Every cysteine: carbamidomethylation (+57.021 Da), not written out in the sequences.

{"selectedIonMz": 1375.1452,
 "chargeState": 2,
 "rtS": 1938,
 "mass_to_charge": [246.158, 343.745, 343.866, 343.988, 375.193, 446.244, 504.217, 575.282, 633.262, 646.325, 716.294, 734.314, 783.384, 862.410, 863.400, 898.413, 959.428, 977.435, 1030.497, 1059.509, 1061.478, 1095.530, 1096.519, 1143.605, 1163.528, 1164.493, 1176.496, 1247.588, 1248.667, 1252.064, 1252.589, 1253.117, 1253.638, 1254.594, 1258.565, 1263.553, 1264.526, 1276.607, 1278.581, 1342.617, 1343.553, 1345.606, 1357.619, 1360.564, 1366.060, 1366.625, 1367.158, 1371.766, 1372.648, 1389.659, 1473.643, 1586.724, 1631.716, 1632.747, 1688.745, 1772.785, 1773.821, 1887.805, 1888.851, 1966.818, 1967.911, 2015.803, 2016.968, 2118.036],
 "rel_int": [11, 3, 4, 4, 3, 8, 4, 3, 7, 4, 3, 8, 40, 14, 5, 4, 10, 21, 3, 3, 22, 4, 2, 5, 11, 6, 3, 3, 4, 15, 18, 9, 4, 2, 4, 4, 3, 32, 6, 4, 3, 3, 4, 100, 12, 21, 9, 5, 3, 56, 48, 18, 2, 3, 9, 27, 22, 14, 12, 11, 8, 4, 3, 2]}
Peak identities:
mz,ion
246.158,y2
375.193,y3
446.244,y4
575.282,y5
646.325,y6
783.384,y7
898.413,y8
1061.478,y9
1176.496,y10
1263.553,y11
1360.564,y12
1473.643,y13
1586.724,y14
504.217,b4
633.262,b5
734.314,b6
862.410,b7
977.435,b8
1163.528,b9
1276.607,b10
1389.659,b11
1343.553,y12-NH3
716.294,b6-H2O
959.428,b8-H2O
1258.565,b10-H2O
1372.648,b11-NH3
1366.625,prec-NH3++
What it could be:
  MDKEETKDWILPSDYDHAEAEAR 99%
Modified residues: none; Chemical formula: C118H177N31O43S; Calculated monoisotopic mass: 2748.2337 Da; Precursor mass error: +15.3 ppm; Matched intensity: 64%; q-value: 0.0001; Protein match: Calumenin (CALU, O43852); Protein's organism: Homo sapiens; Measured neutral mass: 2748.276 Da

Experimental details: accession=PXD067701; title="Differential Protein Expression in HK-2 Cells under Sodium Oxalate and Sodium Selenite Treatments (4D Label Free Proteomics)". In terms of species, the sample is from Homo sapiens. The digesting enzyme was trypsin. Run on Q Exactive, fragmented with HCD.